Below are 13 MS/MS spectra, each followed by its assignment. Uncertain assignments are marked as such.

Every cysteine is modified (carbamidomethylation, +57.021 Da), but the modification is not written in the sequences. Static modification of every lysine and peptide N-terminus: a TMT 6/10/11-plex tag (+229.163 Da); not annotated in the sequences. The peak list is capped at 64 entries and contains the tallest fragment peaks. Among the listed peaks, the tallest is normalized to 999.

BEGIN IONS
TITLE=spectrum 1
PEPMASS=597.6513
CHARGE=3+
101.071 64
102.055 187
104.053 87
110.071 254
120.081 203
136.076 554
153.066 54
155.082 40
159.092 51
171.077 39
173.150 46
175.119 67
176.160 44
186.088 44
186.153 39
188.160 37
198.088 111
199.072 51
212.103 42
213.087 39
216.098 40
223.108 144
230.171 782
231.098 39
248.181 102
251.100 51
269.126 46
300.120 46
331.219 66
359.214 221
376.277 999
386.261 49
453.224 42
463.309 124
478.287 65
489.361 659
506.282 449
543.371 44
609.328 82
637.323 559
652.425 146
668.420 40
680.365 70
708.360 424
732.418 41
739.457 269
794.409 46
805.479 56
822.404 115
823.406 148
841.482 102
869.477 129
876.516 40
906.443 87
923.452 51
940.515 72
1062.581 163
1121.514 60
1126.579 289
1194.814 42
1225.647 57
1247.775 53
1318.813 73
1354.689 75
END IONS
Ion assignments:
| m/z | ion |
|---|---|
| 102.055 | immonium E |
| 104.053 | immonium M |
| 120.081 | immonium F |
| 136.076 | immonium Y |
| 186.088 | int AN |
| 198.088 | int NT-H2O |
| 213.087 | int TE-H2O |
| 216.098 | int NT |
| 230.171 | intact tag |
| 231.098 | int TE |
| 331.219 | a1 |
| 359.214 | b1 |
| 376.277 | y1 |
| 478.287 | a2 |
| 489.361 | y2 |
| 506.282 | b2 |
| 609.328 | a3 |
| 637.323 | b3 |
| 652.425 | y3 |
| 680.365 | a4 |
| 708.360 | b4 |
| 739.457 | y4 |
| 794.409 | a5 |
| 822.404 | b5 |
| 923.452 | b6 |
| 1121.514 | b8-H2O |
Best match: EFMANTESYLK
Certainty: high
Modified residues: only the fixed ones; Chemical formula: C75[13C]8H129N15[15N]2O24S; Mass error: -0.3 ppm; Order not shown by the fragments: none

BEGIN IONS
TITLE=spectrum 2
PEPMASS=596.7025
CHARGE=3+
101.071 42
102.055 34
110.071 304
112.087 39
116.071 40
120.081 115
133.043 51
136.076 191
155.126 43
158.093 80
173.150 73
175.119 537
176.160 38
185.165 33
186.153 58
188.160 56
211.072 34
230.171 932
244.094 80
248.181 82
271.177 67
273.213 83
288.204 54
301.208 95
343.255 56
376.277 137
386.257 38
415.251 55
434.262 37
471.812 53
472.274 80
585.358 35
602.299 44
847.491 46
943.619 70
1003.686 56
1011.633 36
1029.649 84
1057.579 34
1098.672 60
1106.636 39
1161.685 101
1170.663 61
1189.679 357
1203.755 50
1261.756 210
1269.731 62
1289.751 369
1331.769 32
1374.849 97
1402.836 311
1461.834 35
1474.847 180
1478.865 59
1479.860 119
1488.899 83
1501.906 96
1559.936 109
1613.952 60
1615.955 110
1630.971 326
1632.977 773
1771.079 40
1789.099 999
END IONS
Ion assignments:
| m/z | ion |
|---|---|
| 112.087 | immonium R-NH3 |
| 133.043 | immonium C(cam) |
| 158.093 | y1-NH3 |
| 175.119 | y1 |
| 230.171 | intact tag |
| 271.177 | y2-NH3 |
| 273.213 | a1 |
| 288.204 | y2 |
| 301.208 | b1 |
| 415.251 | b2 |
| 471.812 | b5(2+) |
| 472.274 | b3 |
| 585.358 | b4 |
| 1011.633 | b6-H2O |
| 1029.649 | b6 |
| 1161.685 | a7 |
| 1189.679 | b7 |
| 1203.755 | y8 |
Best match: ANGLKSCVIVLR
Certainty: low
Alternative assignments: ANGLKSCVIVIR [low]

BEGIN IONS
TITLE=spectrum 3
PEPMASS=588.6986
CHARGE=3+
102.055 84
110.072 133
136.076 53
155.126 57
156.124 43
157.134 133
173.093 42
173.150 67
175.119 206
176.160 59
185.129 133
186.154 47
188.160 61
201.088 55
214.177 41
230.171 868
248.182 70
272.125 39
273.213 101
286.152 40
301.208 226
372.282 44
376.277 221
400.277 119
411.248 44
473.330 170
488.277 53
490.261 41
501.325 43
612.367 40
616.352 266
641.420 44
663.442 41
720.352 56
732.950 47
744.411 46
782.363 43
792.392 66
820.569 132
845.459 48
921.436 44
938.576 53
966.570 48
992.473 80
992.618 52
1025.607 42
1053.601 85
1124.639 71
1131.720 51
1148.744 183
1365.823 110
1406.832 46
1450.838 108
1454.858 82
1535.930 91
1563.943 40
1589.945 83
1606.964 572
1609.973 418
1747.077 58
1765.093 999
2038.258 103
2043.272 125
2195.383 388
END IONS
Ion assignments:
| m/z | ion |
|---|---|
| 230.171 | intact tag |
| 273.213 | a1 |
| 301.208 | b1 |
| 372.282 | a2 |
| 376.277 | y1 |
| 400.277 | b2 |
| 473.330 | a3 |
| 501.325 | b3 |
| 616.352 | b4 |
| 744.411 | b5 |
| 820.569 | y3 |
| 845.459 | b6 |
| 1131.720 | y6-NH3 |
| 1148.744 | y6 |
Best match: AVTDQTVSKK
Certainty: high
Modified residues: only the fixed ones; Chemical formula: C69[13C]12H141N16[15N]3O23; Mass error: -1.2 ppm; Order not shown by the fragments: S8-K9

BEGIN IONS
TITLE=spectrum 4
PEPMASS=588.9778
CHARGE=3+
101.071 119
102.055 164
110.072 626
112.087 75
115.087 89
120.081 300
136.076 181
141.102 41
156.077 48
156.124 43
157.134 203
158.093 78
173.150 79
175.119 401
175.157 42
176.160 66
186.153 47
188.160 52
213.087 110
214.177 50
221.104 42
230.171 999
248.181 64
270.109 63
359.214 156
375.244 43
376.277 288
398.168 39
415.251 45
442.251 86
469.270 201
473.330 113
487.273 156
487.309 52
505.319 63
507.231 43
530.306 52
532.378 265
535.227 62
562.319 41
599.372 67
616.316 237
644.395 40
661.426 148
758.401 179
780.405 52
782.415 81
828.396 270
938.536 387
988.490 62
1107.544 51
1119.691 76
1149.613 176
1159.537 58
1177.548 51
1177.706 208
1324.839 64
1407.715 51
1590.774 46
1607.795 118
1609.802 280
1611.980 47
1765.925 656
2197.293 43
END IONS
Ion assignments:
| m/z | ion |
|---|---|
| 101.071 | immonium Q |
| 102.055 | immonium E |
| 112.087 | immonium R-NH3 |
| 120.081 | immonium F |
| 158.093 | y1-NH3 |
| 175.119 | y1 |
| 230.171 | intact tag |
| 359.214 | b1 |
| 469.270 | y5(2+) |
| 487.273 | b2 |
| 532.378 | y2 |
| 616.316 | b3 |
| 644.395 | y3-NH3 |
| 661.426 | y3 |
| 828.396 | b5 |
| 1149.613 | y7 |
Best match: EQEPDFEEKR
Certainty: high
Modified residues: only the fixed ones; Chemical formula: C71[13C]8H123N17[15N]2O26; Mass error: +1.1 ppm; Order not shown by the fragments: P4-D5, F6-E7

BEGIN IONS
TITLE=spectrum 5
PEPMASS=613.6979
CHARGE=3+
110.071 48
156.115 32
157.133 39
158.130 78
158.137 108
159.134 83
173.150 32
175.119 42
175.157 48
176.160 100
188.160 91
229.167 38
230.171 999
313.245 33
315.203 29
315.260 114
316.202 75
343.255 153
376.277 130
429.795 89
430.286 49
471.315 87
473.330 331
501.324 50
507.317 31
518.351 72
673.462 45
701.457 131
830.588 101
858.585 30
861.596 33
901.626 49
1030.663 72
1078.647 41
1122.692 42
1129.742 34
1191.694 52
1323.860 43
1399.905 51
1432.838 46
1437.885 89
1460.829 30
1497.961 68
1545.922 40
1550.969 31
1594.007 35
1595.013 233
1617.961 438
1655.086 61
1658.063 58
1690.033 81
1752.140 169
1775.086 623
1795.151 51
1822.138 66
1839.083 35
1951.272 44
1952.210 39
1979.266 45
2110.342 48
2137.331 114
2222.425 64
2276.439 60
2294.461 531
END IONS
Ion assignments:
| m/z | ion |
|---|---|
| 230.171 | intact tag |
| 315.260 | a1 |
| 343.255 | b1 |
| 376.277 | y1 |
| 471.315 | b2 |
| 861.596 | y3 |
| 1191.694 | y6-CH4SO |
| 1432.838 | y8-CH4SO |
| 1839.083 | precursor |
Best match: LQISM[+15.9949]CQKK
Certainty: fairly high
Modified residues: oxidation on M5; Chemical formula: C71[13C]12H146N17[15N]3O21S2; Mass error: -0.4 ppm; Order not shown by the fragments: I3-C6, Q7-K8

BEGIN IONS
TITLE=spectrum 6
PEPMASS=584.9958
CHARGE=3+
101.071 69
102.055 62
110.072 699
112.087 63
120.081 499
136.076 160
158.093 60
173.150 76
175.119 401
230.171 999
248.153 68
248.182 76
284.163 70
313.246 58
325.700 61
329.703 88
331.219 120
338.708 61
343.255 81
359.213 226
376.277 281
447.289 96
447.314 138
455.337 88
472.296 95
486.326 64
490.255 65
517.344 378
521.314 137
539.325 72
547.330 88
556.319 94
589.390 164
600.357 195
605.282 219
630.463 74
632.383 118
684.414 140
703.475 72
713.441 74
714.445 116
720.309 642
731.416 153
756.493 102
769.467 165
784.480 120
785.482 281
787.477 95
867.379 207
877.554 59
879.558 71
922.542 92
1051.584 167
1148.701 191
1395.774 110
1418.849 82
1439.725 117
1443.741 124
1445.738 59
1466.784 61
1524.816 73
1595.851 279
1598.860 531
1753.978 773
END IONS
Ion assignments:
| m/z | ion |
|---|---|
| 101.071 | immonium Q |
| 102.055 | immonium E |
| 112.087 | immonium R-NH3 |
| 120.081 | immonium F |
| 158.093 | y1-NH3 |
| 175.119 | y1 |
| 230.171 | intact tag |
| 331.219 | a1 |
| 359.213 | b1 |
| 490.255 | b2 |
| 517.344 | y6(2+) |
| 605.282 | b3 |
| 720.309 | b4 |
| 756.493 | y4-NH3 |
| 867.379 | b5 |
| 1148.701 | y7 |
Best match: EMDDFLQKLR
Certainty: high
Modified residues: only the fixed ones; Chemical formula: C72[13C]8H131N17[15N]2O22S; Mass error: +0.6 ppm; Order not shown by the fragments: L6-L9

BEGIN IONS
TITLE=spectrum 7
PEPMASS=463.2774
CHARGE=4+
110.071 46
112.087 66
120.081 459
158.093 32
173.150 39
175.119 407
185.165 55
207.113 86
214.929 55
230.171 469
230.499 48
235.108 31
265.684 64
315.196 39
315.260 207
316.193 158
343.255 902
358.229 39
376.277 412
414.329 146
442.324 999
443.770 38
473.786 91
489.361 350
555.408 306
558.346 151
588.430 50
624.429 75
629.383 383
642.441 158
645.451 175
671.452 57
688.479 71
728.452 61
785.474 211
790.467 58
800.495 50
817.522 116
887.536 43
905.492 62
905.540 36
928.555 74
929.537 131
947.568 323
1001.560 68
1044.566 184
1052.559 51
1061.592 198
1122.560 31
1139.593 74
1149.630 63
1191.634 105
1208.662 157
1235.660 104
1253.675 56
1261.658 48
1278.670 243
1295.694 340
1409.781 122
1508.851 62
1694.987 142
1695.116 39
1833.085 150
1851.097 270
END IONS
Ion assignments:
| m/z | ion |
|---|---|
| 112.087 | immonium R-NH3 |
| 120.081 | immonium F |
| 158.093 | y1-NH3 |
| 175.119 | y1 |
| 207.113 | int SF-CO |
| 230.171 | intact tag |
| 235.108 | int SF |
| 315.260 | a1 |
| 316.193 | y5(3+) |
| 343.255 | b1 |
| 414.329 | a2 |
| 442.324 | b2 |
| 473.786 | y5(2+) |
| 555.408 | b3 |
| 624.429 | b4-H2O |
| 642.441 | b4 |
| 671.452 | y3-NH3 |
| 688.479 | y3 |
| 800.495 | y4-NH3 |
| 817.522 | y4 |
| 928.555 | y5-H2O |
| 929.537 | y5-NH3 |
| 1044.566 | y6-NH3 |
| 1061.592 | y6 |
| 1191.634 | y7-NH3 |
| 1208.662 | y7 |
| 1278.670 | y8-NH3 |
| 1295.694 | y8 |
Best match: LVLSFDEEKRR
Certainty: high
Modified residues: only the fixed ones; Chemical formula: C77[13C]8H142N20[15N]2O23; Mass error: -1.2 ppm; Order not shown by the fragments: K9-R10

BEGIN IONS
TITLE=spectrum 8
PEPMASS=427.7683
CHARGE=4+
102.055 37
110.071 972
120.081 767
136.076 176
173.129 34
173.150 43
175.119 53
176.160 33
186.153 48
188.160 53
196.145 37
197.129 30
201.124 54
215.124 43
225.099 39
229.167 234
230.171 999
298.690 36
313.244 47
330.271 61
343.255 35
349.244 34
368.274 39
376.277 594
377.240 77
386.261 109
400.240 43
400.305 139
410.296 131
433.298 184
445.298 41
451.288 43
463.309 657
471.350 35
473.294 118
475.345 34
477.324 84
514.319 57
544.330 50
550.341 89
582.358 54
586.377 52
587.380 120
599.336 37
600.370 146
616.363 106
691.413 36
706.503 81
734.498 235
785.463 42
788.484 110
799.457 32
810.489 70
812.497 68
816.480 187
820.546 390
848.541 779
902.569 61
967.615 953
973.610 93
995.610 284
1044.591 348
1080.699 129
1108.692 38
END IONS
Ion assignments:
| m/z | ion |
|---|---|
| 110.071 | immonium H |
| 120.081 | immonium F |
| 225.099 | int HS |
| 230.171 | intact tag |
| 349.244 | a1 |
| 376.277 | y1 |
| 377.240 | b1 |
| 445.298 | y2-H2O |
| 463.309 | y2 |
| 582.358 | y3-H2O |
| 600.370 | y3 |
| 706.503 | a2 |
| 734.498 | b2 |
| 820.546 | a3 |
| 848.541 | b3 |
| 967.615 | a4 |
| 995.610 | b4 |
| 1080.699 | a5 |
| 1108.692 | b5 |
Best match: FKNFLHSK
Certainty: high
Modified residues: only the fixed ones; Chemical formula: C73[13C]12H133N16[15N]3O17; Mass error: +0.0 ppm; Order not shown by the fragments: none

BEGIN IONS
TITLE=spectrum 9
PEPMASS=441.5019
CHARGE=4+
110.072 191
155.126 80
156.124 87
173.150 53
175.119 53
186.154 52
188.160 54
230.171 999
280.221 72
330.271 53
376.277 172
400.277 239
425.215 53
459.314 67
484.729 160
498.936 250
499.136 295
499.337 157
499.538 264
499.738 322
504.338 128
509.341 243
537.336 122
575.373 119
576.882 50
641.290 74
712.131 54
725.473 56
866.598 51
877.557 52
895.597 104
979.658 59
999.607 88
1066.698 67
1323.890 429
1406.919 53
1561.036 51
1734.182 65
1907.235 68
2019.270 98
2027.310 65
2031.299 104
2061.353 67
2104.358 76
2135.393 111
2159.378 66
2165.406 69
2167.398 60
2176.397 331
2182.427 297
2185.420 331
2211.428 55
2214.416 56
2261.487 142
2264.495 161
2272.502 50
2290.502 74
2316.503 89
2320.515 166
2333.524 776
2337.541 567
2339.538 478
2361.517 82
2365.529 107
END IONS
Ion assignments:
| m/z | ion |
|---|---|
| 110.072 | immonium H |
| 175.119 | y1 |
| 230.171 | intact tag |
| 400.277 | b2 |
| 425.215 | y3 |
| 509.341 | a3 |
| 537.336 | b3 |
| 641.290 | y5 |
Best match: IGHKVESESYR
Certainty: fairly high
Modified residues: only the fixed ones; Chemical formula: C72[13C]8H129N19[15N]2O23; Mass error: +0.3 ppm; Order not shown by the fragments: I1-G2, K4-E6, S7-E8, S9-Y10

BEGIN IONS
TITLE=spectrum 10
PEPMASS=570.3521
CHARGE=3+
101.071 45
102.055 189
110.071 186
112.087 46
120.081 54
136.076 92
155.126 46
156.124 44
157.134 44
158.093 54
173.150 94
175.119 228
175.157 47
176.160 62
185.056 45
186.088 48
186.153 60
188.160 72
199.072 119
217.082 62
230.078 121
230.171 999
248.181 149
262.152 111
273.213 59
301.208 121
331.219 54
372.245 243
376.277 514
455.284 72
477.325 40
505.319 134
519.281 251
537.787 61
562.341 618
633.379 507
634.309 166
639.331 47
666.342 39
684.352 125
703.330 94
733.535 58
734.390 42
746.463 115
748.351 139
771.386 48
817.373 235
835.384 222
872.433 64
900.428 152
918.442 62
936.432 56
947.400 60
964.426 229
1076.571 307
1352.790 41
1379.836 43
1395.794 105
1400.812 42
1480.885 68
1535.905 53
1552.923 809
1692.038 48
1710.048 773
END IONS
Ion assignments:
| m/z | ion |
|---|---|
| 102.055 | immonium E |
| 230.171 | intact tag |
| 331.219 | b1 |
| 376.277 | y1 |
| 733.535 | y2 |
| 734.390 | b6 |
Best match: TSSASALEKK
Certainty: medium

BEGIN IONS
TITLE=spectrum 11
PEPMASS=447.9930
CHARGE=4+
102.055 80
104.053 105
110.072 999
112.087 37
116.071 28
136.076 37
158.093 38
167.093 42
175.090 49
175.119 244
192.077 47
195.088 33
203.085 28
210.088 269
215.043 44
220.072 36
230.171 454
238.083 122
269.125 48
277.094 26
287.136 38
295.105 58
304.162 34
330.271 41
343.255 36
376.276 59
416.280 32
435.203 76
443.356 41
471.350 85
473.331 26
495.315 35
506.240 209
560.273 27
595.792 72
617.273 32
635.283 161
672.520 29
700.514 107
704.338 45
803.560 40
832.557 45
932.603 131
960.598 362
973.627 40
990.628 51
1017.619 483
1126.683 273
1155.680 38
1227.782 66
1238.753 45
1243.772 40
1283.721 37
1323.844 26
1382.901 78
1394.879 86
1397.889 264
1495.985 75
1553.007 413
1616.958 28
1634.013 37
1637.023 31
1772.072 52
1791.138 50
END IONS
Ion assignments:
| m/z | ion |
|---|---|
| 102.055 | immonium E |
| 104.053 | immonium M |
| 110.072 | immonium H |
| 112.087 | immonium R-NH3 |
| 158.093 | y1-NH3 |
| 167.093 | int GH-CO |
| 175.090 | int AM-CO |
| 175.119 | y1 |
| 195.088 | int GH |
| 203.085 | int AM |
| 230.171 | intact tag |
| 287.136 | y2-NH3 |
| 304.162 | y2 |
| 343.255 | b1 |
| 416.280 | b3(2+) |
| 435.203 | y3 |
| 506.240 | y4 |
| 617.273 | y5-H2O |
| 635.283 | y5 |
| 672.520 | a2 |
| 700.514 | b2 |
| 803.560 | a3 |
| 932.603 | a4 |
| 960.598 | b4 |
| 1017.619 | b5 |
| 1283.721 | b7 |
Best match: LKMEGHEAMER
Certainty: high
Modified residues: only the fixed ones; Chemical formula: C70[13C]8H131N19[15N]2O22S2; Mass error: +0.0 ppm; Order not shown by the fragments: none

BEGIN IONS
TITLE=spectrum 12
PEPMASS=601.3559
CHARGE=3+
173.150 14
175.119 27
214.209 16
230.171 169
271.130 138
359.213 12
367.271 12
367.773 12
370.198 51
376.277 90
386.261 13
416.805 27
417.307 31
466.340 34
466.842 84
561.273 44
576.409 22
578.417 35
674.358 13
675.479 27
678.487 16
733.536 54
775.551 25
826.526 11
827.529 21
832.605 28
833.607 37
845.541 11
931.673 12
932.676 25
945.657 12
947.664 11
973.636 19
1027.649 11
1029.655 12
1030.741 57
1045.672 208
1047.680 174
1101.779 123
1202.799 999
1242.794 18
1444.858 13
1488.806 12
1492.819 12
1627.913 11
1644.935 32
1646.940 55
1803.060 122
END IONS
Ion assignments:
| m/z | ion |
|---|---|
| 175.119 | y1 |
| 230.171 | intact tag |
| 359.213 | b1 |
| 561.273 | b3 |
| 674.358 | b4 |
Best match: ESDLNGAQIKLR
Certainty: fairly high
Modified residues: only the fixed ones; Chemical formula: C72[13C]8H138N20[15N]2O24; Mass error: -0.3 ppm; Order not shown by the fragments: S2-D3, N5-L11

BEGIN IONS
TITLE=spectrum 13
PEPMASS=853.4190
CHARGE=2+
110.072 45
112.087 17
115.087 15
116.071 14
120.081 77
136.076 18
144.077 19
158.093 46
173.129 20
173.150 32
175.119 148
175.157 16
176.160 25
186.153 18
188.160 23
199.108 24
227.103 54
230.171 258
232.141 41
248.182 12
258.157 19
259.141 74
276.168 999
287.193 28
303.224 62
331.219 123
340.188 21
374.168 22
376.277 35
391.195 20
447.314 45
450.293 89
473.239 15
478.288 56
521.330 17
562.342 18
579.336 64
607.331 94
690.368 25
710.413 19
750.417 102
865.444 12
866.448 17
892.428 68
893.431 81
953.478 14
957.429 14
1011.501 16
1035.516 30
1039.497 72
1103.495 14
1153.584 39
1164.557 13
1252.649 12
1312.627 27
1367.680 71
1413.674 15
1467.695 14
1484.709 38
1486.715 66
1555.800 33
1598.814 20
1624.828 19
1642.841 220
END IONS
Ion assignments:
| m/z | ion |
|---|---|
| 112.087 | immonium R-NH3 |
| 120.081 | immonium F |
| 158.093 | y1-NH3 |
| 175.119 | y1 |
| 230.171 | intact tag |
| 258.157 | y2-H2O |
| 259.141 | y2-NH3 |
| 276.168 | y2 |
| 303.224 | a1 |
| 331.219 | b1 |
| 374.168 | y3-NH3 |
| 391.195 | y3 |
| 450.293 | a2 |
| 473.239 | y4-NH3 |
| 478.288 | b2 |
| 579.336 | a3 |
| 607.331 | b3 |
| 690.368 | b4-CH4SO |
| 750.417 | y6 |
| 865.444 | y7 |
| 892.428 | b6-CH4SO |
| 1035.516 | y9-CH4SO |
| 1039.497 | b7-CH4SO |
| 1103.495 | b7 |
| 1164.557 | y10-CH4SO |
Best match: TFEM[+15.9949]SDFIVDTR
Certainty: high
Modified residues: oxidation on M4; Chemical formula: C72[13C]4H117N16[15N]O25S; Mass error: +0.2 ppm; Order not shown by the fragments: M4-S5, I8-V9

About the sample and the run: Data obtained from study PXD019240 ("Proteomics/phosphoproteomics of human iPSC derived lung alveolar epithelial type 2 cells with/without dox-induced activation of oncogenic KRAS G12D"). Sample: Homo sapiens. Proteolytic enzyme: trypsin. MS/MS acquired on Q Exactive HF-X. The peak lists were processed by MaxQuant, which moves fragments of known charge to their 1+ m/z.